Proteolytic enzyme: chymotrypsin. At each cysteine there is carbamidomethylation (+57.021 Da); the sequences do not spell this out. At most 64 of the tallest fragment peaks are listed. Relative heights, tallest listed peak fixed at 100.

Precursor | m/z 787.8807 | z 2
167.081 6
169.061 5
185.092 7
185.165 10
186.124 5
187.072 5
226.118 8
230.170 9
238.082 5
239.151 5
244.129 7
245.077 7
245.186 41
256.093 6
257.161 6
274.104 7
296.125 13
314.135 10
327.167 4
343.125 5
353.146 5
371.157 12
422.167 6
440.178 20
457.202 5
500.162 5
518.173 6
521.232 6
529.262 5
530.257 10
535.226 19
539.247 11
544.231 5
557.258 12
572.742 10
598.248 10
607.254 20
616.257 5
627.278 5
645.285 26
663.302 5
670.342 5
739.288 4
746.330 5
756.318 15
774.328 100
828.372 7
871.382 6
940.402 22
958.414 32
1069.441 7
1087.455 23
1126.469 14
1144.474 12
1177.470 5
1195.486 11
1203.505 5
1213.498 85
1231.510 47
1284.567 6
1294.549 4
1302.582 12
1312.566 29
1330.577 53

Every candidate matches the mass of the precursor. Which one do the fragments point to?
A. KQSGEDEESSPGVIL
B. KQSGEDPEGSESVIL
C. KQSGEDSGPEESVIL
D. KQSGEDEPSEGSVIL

Answer: D
Matching the b and y ions to the spectrum gives 8 for A, 10 for B, 9 for C and 14 for D.

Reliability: 99%
Labelled peaks:
ion	m/z
b7+	774.33
b12-H2O+	1213.50
b13+	1330.58
b12+	1231.51
y2+	245.19
b9+	958.41
b13-H2O+	1312.57
b6+	645.29
b10+	1087.46
b9-H2O+	940.40
b12-H2O++	607.25
b10-H2O++	535.23
b7-H2O+	756.32
b11-H2O+	1126.47
int EPS-H2O	296.13
int PSEGSV	557.26
int PSEG	371.16
b11+	1144.47
a13+	1302.58
b5+	530.26
int EPS	314.14
b11++	572.74
int GSV-H2O	226.12
int GSV	244.13
int ED	245.08
int PS	185.09
b10-H2O+	1069.44
int SGE	274.10
b2+	257.16
int SGE-H2O	256.09
int PS-H2O	167.08
b8+	871.38
b10++	544.23
b2-H2O+	239.15
int GE	187.07
b12++	616.26
a7+	746.33
int GE-H2O	169.06
b6-H2O+	627.28
b3-NH3+	327.17